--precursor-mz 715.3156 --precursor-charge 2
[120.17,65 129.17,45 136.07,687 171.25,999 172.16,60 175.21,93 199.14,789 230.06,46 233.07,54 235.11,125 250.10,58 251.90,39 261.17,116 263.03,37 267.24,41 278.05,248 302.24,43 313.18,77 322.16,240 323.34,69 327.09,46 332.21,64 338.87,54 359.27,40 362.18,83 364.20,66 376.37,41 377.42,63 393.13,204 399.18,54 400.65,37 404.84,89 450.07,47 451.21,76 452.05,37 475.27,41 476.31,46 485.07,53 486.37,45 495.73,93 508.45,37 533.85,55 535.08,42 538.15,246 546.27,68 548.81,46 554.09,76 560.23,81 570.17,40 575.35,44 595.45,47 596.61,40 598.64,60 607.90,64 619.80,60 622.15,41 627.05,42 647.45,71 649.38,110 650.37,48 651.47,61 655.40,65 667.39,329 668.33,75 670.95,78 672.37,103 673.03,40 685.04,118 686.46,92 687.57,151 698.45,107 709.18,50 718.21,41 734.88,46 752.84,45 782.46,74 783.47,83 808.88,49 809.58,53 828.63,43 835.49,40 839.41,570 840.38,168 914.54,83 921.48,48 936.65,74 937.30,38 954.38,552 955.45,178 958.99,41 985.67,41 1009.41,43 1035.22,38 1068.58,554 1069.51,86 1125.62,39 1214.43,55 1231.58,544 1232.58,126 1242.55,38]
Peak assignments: F immonium 120.17, Y immonium 136.07, a2+ 171.25, y1+ 175.21, b2+ 199.14, y2+ 322.16, b3+ 362.18, y3+ 451.21, b4+ 476.31, y4+ 538.15, y5-H2O+ 649.38, y5+ 667.39, y5+ isotope 668.33, y6+ 782.46, y7+ 839.41, y7+ isotope 840.38, y8+ 954.38, y8+ isotope 955.45, y9+ 1068.58, y9+ isotope 1069.51, y10+ 1231.58, y10+ isotope 1232.58
Plausible peptides: {"VVYNDGDESEFR": 0.99}
Intensity explained: 58%
Cleavages seen: 10 of 11
Neutral mass: 1428.617 Da
Order taken from the database: none

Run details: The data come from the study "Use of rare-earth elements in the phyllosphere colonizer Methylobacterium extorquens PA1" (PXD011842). Origin (species): Methylorubrum extorquens PA1. Sample details: strain: PA1; material: bacterial cells. The enzyme used for digestion was trypsin. The peptide ions were fragmented by HCD; the mass spectrometer was Orbitrap Fusion. Fragment tolerance: 0.5 m/z.